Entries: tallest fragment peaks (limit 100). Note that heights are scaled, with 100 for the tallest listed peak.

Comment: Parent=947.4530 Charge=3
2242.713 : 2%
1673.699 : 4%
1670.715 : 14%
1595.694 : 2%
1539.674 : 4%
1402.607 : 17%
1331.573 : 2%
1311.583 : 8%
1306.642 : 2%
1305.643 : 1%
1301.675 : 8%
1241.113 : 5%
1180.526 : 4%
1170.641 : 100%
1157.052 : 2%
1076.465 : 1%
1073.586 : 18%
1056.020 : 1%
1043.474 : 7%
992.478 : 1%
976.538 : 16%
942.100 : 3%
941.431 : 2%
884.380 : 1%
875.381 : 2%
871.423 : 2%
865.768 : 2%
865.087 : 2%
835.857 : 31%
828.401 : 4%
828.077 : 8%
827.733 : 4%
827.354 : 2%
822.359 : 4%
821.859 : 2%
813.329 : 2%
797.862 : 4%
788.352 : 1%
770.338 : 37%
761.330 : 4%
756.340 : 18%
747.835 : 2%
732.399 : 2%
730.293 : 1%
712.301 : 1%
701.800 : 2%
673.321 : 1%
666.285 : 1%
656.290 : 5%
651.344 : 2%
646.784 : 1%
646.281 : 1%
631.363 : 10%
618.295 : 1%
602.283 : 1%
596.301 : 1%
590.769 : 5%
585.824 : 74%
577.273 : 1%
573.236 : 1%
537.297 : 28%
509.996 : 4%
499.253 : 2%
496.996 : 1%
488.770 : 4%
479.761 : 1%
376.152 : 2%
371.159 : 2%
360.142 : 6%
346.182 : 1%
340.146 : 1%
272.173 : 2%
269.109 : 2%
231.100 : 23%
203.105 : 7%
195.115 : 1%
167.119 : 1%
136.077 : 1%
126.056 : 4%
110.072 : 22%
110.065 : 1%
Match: TEEPASDKGSEAEAHMPPPFTPYVPR, secure, 99%
Mods: none
Calculated monoisotopic mass: 2839.3123 Da
Bonds covered: 13 of 25
Protein: Mechanosensitive cation channel TMEM63A (TMEM63A, O94886)
Residues: 730-755
Precursor neutral mass: 2839.337 Da
Ion assignments:
- 110.07: immonium H
- 136.08: immonium Y
- 167.12: internal PP-CO
- 195.12: internal PP
- 203.11: a_2
- 231.10: b_2
- 269.11: internal HM
- 272.17: y_2
- 340.15: internal AHM
- 360.14: b_3
- 371.16: internal PASD
- 479.76: y_8-H2O 2+
- 488.77: y_8 2+
- 499.25: internal PASDK
- 537.30: y_9 2+
- 585.82: y_10 2+
- 631.36: y_5
- 651.34: y_11 2+
- 666.29: b_13 2+
- 701.80: b_14 2+
- 730.29: b_7
- 732.40: y_6
- 761.33: b_15-H2O 2+
- 770.34: b_15 2+
- 827.35: b_16-NH3 2+
- 835.86: b_16 2+
- 875.38: b_17-H2O 2+
- 884.38: b_17 2+
- 976.54: y_8
- 1056.02: y_19 2+
- 1073.59: y_9
- 1157.05: y_21 2+
- 1170.64: y_10
- 1241.11: y_23 2+
- 1301.68: y_11
- 1305.64: y_24 2+
- 1331.57: b_13
- 1402.61: b_14
- 1539.67: b_15
- 1670.72: b_16

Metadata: The sample was prepared from Homo sapiens. The proteins underwent trypsin digestion. MS2 fragmentation method: HCD.